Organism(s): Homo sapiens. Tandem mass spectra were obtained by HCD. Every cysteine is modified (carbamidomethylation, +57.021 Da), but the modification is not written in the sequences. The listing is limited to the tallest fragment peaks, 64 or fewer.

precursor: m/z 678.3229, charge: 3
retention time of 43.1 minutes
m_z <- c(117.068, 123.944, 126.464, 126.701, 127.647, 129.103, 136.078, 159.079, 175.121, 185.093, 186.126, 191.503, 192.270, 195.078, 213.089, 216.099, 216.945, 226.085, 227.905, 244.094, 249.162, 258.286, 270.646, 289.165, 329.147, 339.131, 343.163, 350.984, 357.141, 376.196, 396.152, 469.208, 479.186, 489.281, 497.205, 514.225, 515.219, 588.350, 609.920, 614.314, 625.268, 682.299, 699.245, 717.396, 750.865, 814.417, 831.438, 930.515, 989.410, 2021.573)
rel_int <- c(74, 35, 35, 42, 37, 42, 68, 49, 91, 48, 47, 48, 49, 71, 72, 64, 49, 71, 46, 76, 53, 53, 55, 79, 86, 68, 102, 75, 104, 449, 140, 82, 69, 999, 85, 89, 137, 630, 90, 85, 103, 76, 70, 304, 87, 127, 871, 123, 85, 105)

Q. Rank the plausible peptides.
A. {"[-17.0265]-QTGSGTQTNMNVNEVISNR": "99%"}

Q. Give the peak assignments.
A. {"159.08": "internal-TG", "175.12": "y1", "185.09": "a2", "195.08": "b2-H2O", "213.09": "b2", "216.10": "internal-TN", "226.09": "internal-NE-H2O", "244.09": "internal-NE", "289.17": "y2", "329.15": "a4", "339.13": "b4-H2O", "343.16": "internal-VNE", "357.14": "b4", "376.20": "y3", "396.15": "b5-H2O", "489.28": "y4", "497.21": "b6-H2O", "515.22": "b6", "588.35": "y5", "625.27": "b7-H2O", "717.40": "y6", "750.87": "y13-H2O++", "814.42": "y7-NH3", "831.44": "y7", "930.52": "y8", "989.41": "b10"}